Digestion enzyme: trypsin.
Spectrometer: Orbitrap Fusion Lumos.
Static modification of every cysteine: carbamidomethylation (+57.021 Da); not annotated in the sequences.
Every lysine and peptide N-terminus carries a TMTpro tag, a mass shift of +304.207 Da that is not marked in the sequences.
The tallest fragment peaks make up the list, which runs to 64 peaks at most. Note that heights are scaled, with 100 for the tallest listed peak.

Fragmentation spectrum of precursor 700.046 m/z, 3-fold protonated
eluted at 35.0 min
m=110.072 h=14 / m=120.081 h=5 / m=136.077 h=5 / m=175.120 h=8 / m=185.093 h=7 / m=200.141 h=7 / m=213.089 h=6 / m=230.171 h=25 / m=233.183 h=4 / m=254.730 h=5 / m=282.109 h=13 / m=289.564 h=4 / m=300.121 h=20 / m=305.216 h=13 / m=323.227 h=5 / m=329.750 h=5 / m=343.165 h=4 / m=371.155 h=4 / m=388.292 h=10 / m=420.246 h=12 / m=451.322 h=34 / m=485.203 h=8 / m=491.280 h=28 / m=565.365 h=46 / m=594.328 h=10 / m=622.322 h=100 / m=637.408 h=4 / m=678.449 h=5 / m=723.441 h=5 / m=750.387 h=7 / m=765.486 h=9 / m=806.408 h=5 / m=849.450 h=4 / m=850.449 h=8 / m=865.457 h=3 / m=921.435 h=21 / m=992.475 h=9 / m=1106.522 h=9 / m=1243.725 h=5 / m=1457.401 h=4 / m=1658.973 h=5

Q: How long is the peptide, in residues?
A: Length: 14 residues.

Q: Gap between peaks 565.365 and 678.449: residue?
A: They sit 113.084 apart, and that matches leucine or isoleucine (L/I) (residue mass 113.084).

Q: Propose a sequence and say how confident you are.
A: DAMPSDANLNSINK
ID confidence: 99%

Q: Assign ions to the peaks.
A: 622.32 b3, 565.37 y2, 451.32 y1, 491.28 b2, 921.44 b6, 300.12 PSD internal, 305.22 tag ion, 282.11 PSD-H2O internal, 420.25 b1, 594.33 a3, 992.48 b7, 765.49 y4, 1106.52 b8, 485.20 PSDAN internal, 185.09 PS internal, 806.41 b5, 678.45 y3, 371.16 PSDA internal

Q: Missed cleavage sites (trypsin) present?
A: No missed cleavages.

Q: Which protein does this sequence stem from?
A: Protein phosphatase 3 catalytic subunit alpha (Ppp3ca, P63328), residues 488 to 501.